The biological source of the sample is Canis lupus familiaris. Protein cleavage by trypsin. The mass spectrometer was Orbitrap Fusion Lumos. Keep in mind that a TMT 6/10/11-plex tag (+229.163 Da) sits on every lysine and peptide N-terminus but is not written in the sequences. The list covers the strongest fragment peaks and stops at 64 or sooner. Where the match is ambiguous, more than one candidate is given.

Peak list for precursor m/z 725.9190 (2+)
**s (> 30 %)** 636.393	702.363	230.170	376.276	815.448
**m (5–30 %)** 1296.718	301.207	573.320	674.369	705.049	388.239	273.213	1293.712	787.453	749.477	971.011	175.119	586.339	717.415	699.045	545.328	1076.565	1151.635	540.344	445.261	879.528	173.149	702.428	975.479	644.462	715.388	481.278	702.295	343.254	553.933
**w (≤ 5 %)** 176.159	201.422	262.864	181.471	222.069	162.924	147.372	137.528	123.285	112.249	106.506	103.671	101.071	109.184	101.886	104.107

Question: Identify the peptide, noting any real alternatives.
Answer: {"ASGQEIPYK": "99%"}

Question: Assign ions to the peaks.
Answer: y3 = 636.393 | b5 = 702.363 | cleaved tag = 230.170 | y1 = 376.276 | b6 = 815.448 | b1 = 301.207 | b4 = 573.320 | a5 = 674.369 | b2 = 388.239 | a1 = 273.213 | a6 = 787.453 | y4 = 749.477 | a4 = 545.328 | b3 = 445.261 | Imm-Q = 101.071

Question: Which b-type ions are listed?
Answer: b1, b2, b3, b4, b5 and b6.